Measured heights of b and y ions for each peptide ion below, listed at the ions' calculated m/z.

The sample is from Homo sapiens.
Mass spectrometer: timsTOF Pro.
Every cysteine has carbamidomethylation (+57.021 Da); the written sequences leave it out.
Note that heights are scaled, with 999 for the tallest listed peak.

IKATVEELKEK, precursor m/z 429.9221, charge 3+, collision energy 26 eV
	mz[276.155]=346 <y2>
	mz[386.216]=647 <b7^2>
	mz[404.250]=597 <y3>
	mz[414.271]=892 <b4>
	mz[437.748]=502 <y7^2>
	mz[488.271]=591 <y8^2>
	mz[517.334]=521 <y4>
	mz[523.790]=547 <y9^2>
	mz[571.327]=408 <b10^2>
	mz[587.838]=999 <y10^2>
	mz[642.382]=465 <b6>
	mz[646.377]=302 <y5>
	mz[771.425]=371 <b7>
	mz[775.420]=534 <y6>
	mz[874.488]=679 <y7>
	mz[975.536]=515 <y8>
	mz[1046.573]=283 <y9>

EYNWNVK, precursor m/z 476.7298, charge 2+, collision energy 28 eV
	mz[246.181]=700 <y2>
	mz[293.113]=350 <b2>
	mz[360.224]=390 <y3>
	mz[546.303]=792 <y4>
	mz[660.346]=999 <y5>
	mz[823.410]=241 <y6>

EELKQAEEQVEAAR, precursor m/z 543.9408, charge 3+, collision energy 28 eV
	mz[246.156]=323 <y2>
	mz[259.092]=352 <b2>
	mz[414.709]=647 <b7^2>
	mz[446.236]=805 <y4>
	mz[500.271]=316 <b4>
	mz[543.259]=999 <b9^2>
	mz[545.304]=798 <y5>
	mz[673.363]=704 <y6>
	mz[686.365]=870 <y12^2>
	mz[699.367]=316 <b6>
	mz[802.405]=597 <y7>
	mz[828.410]=546 <b7>
	mz[957.452]=402 <b8>

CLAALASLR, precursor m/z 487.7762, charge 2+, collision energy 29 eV
	mz[274.122]=999 <b2>
	mz[288.203]=727 <y2>
	mz[345.159]=887 <b3>
	mz[375.235]=536 <y3>
	mz[416.196]=623 <b4>
	mz[559.356]=440 <y5>
	mz[630.393]=464 <y6>
	mz[701.430]=791 <y7>

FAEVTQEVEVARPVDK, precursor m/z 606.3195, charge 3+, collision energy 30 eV
	mz[262.140]=799 <y2>
	mz[348.155]=768 <b3>
	mz[361.208]=369 <y3>
	mz[447.224]=799 <b4>
	mz[457.259]=100 <y8^2>
	mz[458.261]=476 <y4>
	mz[506.793]=661 <y9^2>
	mz[571.314]=907 <y10^2>
	mz[614.362]=484 <y5>
	mz[635.344]=699 <y11^2>
	mz[685.399]=438 <y6>
	mz[685.867]=976 <y12^2>
	mz[735.402]=584 <y13^2>
	mz[784.468]=607 <y7>
	mz[799.923]=692 <y14^2>
	mz[805.373]=415 <b7>
	mz[835.441]=999 <y15^2>
	mz[904.441]=277 <b8>
	mz[913.510]=776 <y8>
	mz[1012.579]=592 <y9>
	mz[1141.621]=815 <y10>
	mz[1370.727]=154 <y12>

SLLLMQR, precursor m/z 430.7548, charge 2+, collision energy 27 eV
	mz[303.178]=160 <y2>
	mz[314.207]=55 <b3>
	mz[427.292]=119 <b4>
	mz[434.218]=251 <y3>
	mz[547.302]=609 <y4>
	mz[660.386]=999 <y5>
	mz[773.470]=123 <y6>